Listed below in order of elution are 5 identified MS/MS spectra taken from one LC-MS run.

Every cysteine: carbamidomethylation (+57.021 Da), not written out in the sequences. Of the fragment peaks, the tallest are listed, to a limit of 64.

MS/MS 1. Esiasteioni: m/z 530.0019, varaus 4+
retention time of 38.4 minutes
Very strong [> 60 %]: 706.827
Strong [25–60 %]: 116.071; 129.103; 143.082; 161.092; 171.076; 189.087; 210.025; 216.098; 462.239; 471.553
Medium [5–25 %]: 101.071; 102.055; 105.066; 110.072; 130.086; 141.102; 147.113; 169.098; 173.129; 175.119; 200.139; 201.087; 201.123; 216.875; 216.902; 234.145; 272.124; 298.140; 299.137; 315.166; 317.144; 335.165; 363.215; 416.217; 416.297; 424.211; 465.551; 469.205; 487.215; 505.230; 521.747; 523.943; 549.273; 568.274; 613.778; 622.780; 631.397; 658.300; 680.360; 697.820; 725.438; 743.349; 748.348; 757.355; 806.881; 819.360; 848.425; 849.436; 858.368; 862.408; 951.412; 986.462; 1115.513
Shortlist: {"STTSQVTPAEEKDGHSPMSK": 0.99}
Peaks accounted for: [(706.827, "y_13^2"), (161.092, "a_2"), (189.087, "b_2"), (471.553, "y_13^3"), (462.239, "y_4"), (129.103, "y_1-H2O"), (216.098, "int SQ"), (171.076, "b_2-H2O"), (101.071, "Q immonium"), (757.355, "y_14^2"), (697.820, "y_13-H2O^2"), (272.124, "b_3-H2O"), (549.273, "y_5"), (234.145, "y_2"), (147.113, "y_1"), (141.102, "int PA-CO"), (169.098, "int PA"), (858.368, "y_8"), (298.140, "int PAE"), (658.300, "y_12^2"), (505.230, "b_5"), (130.086, "y_1-NH3"), (622.780, "y_11^2"), (173.129, "int VT-CO"), (201.123, "int VT"), (806.881, "y_15^2"), (743.349, "y_7"), (201.087, "int AE"), (315.166, "int SQV"), (862.408, "y_16-NH3^2"), (748.348, "y_14-H2O^2"), (613.778, "y_11-H2O^2"), (110.072, "H immonium"), (317.144, "int TSQ"), (986.462, "y_9"), (487.215, "b_5-H2O"), (299.137, "int TSQ-H2O"), (1115.513, "y_10"), (102.055, "E immonium")]

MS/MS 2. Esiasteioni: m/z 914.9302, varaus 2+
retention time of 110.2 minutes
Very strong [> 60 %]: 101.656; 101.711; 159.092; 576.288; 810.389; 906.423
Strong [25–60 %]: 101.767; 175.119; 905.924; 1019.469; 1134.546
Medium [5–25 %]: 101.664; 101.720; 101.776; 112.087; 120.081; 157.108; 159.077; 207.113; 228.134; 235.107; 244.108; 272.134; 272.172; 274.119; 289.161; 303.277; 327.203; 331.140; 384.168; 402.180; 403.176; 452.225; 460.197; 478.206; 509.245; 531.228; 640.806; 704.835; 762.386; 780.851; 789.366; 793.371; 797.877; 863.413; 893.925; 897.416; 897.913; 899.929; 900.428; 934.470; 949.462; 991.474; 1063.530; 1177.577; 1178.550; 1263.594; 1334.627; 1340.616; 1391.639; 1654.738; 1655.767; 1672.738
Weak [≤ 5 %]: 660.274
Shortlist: {"FSWGAEGQRPGFGYGGR": 0.99}
Peaks accounted for: [(576.288, "y_11^2"), (906.423, "p-NH3^2"), (810.389, "y_8"), (159.092, "W immonium"), (905.924, "p-H2O^2"), (1019.469, "b_9"), (1134.546, "y_11-NH3"), (175.119, "y_1"), (1391.639, "y_14-NH3"), (120.081, "F immonium"), (1263.594, "y_12-NH3"), (949.462, "y_9-NH3"), (112.087, "R-NH3 immonium"), (509.245, "y_5"), (789.366, "y_15-NH3^2"), (403.176, "b_3-H2O"), (797.877, "y_15^2"), (289.161, "y_3"), (272.134, "y_3-NH3"), (207.113, "a_2"), (1654.738, "b_16"), (1334.627, "y_13-NH3"), (460.197, "b_4-H2O"), (793.371, "y_8-NH3"), (274.119, "int SW"), (991.474, "a_9"), (244.108, "int WG"), (704.835, "y_14^2"), (531.228, "b_5-H2O"), (640.806, "y_12^2"), (235.107, "b_2"), (157.108, "y_1-H2O"), (331.140, "int SWG"), (478.206, "b_4"), (452.225, "y_4"), (660.274, "b_6-H2O")]

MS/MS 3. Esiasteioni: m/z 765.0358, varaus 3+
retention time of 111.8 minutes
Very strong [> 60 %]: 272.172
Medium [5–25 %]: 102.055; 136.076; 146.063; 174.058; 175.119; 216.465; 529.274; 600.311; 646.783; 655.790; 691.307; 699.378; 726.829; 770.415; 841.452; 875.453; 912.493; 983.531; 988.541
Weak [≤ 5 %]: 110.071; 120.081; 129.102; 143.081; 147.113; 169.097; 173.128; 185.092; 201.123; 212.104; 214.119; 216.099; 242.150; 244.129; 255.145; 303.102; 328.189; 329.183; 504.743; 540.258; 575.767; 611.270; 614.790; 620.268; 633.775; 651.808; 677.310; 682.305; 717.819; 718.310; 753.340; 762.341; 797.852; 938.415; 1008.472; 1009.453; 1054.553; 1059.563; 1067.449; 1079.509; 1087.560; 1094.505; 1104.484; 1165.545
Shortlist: {"[Acetyl]-MEPSHKDAETAAAAAAVAAADPR": 0.99}
Peaks accounted for: [(272.172, "y_2"), (600.311, "y_6"), (770.415, "y_8"), (699.378, "y_7"), (841.452, "y_9"), (174.058, "b_1"), (691.307, "b_13^2"), (726.829, "b_14^2"), (912.493, "y_10"), (529.274, "y_5"), (655.790, "b_12^2"), (102.055, "E immonium"), (175.119, "y_1"), (646.783, "b_12-H2O^2"), (983.531, "y_11"), (146.063, "a_1"), (762.341, "b_15^2"), (303.102, "b_2"), (242.150, "int AAV"), (611.270, "b_11-H2O^2"), (1067.449, "b_9"), (110.071, "H immonium"), (682.305, "b_13-H2O^2"), (938.415, "b_8"), (143.081, "int AA"), (717.819, "b_14-H2O^2"), (214.119, "int AAA"), (753.340, "b_15-H2O^2"), (244.129, "int KD"), (185.092, "int PS"), (620.268, "b_11^2"), (255.145, "y_2-NH3"), (1054.553, "y_12"), (718.310, "b_14-NH3^2")]

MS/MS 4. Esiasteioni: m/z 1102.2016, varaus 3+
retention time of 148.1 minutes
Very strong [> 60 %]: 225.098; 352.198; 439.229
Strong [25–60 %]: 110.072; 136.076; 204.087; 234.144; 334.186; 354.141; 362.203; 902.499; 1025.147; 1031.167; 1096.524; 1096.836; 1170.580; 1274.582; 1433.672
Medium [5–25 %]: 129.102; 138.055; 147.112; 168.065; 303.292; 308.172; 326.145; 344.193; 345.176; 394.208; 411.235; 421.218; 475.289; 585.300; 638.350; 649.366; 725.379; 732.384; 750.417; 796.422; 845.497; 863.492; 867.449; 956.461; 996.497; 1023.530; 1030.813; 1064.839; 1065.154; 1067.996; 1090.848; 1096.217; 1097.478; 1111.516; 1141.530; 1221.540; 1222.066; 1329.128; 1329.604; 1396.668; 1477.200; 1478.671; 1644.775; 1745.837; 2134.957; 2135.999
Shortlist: {"ITHSPLTICFPEYTGANKYDEAASYIQSK": 0.99}
Peaks accounted for: [(439.229, "b_4"), (352.198, "b_3"), (225.098, "int HS"), (1096.524, "p-NH3^3"), (110.072, "H immonium"), (234.144, "y_2"), (362.203, "y_3"), (334.186, "b_3-H2O"), (136.076, "Y immonium"), (1274.582, "y_11"), (1433.672, "y_25^2"), (1170.580, "b_10"), (1067.996, "y_19^2"), (649.366, "b_6"), (1030.813, "y_27^3"), (344.193, "y_3-H2O"), (863.492, "b_8"), (475.289, "y_4"), (411.235, "a_4"), (129.102, "y_1-H2O"), (996.497, "y_9"), (326.145, "int THS"), (1477.200, "y_26^2"), (345.176, "y_3-NH3"), (725.379, "y_6"), (796.422, "y_7"), (638.350, "y_5"), (2134.957, "y_19"), (421.218, "b_4-H2O"), (1111.516, "y_10"), (845.497, "b_8-H2O"), (1023.530, "b_9"), (1096.217, "p-H2O^3"), (1745.837, "y_16"), (867.449, "y_8"), (1644.775, "y_15"), (147.112, "y_1"), (1396.668, "b_12"), (1221.540, "y_21^2"), (1141.530, "y_20^2"), (750.417, "b_7")]

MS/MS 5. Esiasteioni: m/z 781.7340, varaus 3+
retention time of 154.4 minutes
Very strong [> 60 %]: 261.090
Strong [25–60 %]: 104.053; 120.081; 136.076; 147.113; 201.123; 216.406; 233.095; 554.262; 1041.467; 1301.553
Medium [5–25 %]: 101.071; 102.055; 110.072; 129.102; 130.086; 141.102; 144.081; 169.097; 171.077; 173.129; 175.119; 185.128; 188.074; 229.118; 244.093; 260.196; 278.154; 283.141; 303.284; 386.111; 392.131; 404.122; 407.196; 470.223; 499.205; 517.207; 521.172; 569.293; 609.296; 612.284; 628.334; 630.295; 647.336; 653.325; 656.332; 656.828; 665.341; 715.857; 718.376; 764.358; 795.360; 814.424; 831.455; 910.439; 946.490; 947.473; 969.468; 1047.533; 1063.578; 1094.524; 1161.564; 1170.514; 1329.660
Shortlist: {"ENCLILAVTPANTDLANSDALK": 0.99}
Peaks accounted for: [(147.113, "y_1"), (1329.660, "y_13"), (129.102, "y_1-H2O"), (665.341, "y_13^2"), (718.376, "y_7"), (946.490, "y_9"), (1047.533, "y_10"), (244.093, "b_2"), (386.111, "b_3-H2O"), (499.205, "b_4-H2O"), (831.455, "y_8"), (1161.564, "y_11"), (517.207, "b_4"), (404.122, "b_3"), (283.141, "int PAN"), (814.424, "b_7"), (130.086, "y_1-NH3"), (647.336, "y_6"), (630.295, "b_5"), (715.857, "y_14^2"), (656.828, "y_13-NH3^2"), (102.055, "a_1"), (612.284, "b_5-H2O"), (656.332, "y_13-H2O^2"), (260.196, "y_2")]
Apparently also in the isolation window: MEMEMEQVFEMK, 2+, precursor 781.32. Ions: b_2 261.090, y_2 278.154, b_3 392.131, y_3 407.196, b_4 521.172, y_4 554.262, y_7 910.439, y_8 1041.467, y_9 1170.514, y_10 1301.553

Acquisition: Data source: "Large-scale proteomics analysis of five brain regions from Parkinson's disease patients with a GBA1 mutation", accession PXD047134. Source species: Homo sapiens. Sample details: material: brain tissue; clinical group: control. The digestion used trypsin. Measured on Q Exactive HF (HCD).